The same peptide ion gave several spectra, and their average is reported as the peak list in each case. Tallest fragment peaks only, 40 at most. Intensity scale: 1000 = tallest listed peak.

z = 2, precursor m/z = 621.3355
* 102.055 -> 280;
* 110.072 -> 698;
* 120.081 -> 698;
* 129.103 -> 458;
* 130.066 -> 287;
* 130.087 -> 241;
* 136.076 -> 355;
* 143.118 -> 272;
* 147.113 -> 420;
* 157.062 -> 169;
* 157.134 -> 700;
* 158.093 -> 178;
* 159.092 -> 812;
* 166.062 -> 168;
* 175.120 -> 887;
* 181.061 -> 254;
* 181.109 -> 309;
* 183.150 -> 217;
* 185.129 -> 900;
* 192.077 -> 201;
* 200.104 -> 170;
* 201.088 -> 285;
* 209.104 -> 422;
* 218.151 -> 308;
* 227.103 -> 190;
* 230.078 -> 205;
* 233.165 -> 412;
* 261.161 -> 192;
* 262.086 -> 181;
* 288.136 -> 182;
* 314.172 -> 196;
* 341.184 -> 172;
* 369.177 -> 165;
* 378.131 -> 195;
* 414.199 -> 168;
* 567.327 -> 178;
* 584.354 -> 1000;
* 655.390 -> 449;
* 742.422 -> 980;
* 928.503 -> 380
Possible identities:
1. LAEWSAPIQAR (99%)
Chemical formula: C56H88N16O16; Calculated monoisotopic mass: 1240.6564 Da; Matched intensity: 50%; Bonds covered: 6 of 10; Species: Escherichia coli
Fragment annotation:
584.354 → y5
742.422 → y7
185.129 → b2
175.120 → y1
159.092 → imm W
157.134 → a2
655.390 → y6
928.503 → y8
201.088 → internal AE
102.055 → imm E
314.172 → b3
158.093 → y1-NH3
567.327 → y5-NH3
200.104 → internal QA

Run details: The sample originates from Escherichia coli. Peptide fragmentation: HCD.